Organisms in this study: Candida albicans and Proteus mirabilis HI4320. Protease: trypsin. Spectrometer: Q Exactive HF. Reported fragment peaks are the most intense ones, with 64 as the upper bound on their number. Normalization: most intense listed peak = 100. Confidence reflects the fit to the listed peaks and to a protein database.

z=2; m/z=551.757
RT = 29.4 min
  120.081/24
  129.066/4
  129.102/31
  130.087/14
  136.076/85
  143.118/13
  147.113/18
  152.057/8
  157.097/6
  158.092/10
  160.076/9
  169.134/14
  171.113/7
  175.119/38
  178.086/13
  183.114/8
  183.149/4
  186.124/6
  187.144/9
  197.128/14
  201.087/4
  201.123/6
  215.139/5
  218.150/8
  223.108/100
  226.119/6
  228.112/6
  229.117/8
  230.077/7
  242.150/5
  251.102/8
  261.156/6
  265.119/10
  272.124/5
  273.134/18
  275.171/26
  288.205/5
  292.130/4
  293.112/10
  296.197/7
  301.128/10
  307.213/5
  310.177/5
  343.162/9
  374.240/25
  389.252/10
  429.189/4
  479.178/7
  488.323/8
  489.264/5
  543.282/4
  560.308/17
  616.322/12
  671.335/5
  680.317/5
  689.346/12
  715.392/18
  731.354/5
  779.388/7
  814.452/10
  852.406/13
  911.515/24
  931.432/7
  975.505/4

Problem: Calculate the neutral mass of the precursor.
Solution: With 1.00728 as the proton mass, (m/z − 1.00728) × 2 = 1101.499 Da.

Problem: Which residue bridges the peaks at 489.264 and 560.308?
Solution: Spacing 71.044 -> alanine (A), residue mass 71.037.

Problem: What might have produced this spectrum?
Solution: SYYEADVGAK - 99%

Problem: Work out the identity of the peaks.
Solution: 129.066 (internal-GA), 129.102 (y(1)-H2O), 130.087 (y(1)-NH3), 136.076 (imm. Y), 147.113 (y(1)), 157.097 (internal-VG), 201.087 (internal-EA), 201.123 (y(2)-NH3), 218.150 (y(2)), 223.108 (a(2)), 251.102 (b(2)), 265.119 (internal-YE-CO), 272.124 (internal-DVG), 275.171 (y(3)), 293.112 (internal-YE), 343.162 (internal-ADVG), 374.240 (y(4)), 479.178 (internal-YEAD), 489.264 (y(5)), 543.282 (y(6)-NH3), 560.308 (y(6)), 671.335 (y(7)-H2O), 689.346 (y(7)), 852.406 (y(8))

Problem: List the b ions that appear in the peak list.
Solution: b2.

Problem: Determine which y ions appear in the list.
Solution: y1, y2, y3, y4, y5, y6, y7 and y8.